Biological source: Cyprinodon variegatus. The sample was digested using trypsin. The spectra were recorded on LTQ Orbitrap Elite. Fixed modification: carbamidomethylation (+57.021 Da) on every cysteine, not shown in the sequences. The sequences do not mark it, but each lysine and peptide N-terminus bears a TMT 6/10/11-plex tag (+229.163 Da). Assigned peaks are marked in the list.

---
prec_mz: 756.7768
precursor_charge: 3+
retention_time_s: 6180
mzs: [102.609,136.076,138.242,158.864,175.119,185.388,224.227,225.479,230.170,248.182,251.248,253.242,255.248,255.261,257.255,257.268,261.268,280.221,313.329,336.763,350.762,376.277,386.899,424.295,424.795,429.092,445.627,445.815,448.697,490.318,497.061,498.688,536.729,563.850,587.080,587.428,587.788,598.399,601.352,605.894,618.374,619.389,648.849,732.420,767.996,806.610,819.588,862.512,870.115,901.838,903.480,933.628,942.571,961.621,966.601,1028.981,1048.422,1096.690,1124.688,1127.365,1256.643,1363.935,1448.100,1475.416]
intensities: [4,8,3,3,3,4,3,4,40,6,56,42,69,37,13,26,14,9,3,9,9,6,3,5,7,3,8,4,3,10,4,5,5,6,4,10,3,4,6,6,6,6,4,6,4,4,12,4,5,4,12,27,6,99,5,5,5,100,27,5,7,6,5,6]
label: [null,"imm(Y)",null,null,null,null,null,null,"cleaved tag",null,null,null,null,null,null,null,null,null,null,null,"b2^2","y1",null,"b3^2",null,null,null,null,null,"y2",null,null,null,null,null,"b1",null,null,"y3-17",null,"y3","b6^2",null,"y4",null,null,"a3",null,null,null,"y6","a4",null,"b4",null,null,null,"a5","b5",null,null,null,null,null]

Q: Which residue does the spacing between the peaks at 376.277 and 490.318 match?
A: Gap 114.041: asparagine (N), residue mass 114.043.

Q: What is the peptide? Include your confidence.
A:
1. KLFNYIQGNNQNK (0.99)

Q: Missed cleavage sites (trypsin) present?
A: Uncut after K1; total 1.

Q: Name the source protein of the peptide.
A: Heme binding protein 2 (A0A3Q2G4X8), residues 59 to 71.

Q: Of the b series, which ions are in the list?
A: b1, b2, b3, b4, b5 and b6.

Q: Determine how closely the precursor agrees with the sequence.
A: The theoretical value, m/z 756.7738, yields a relative error of +4.0 ppm.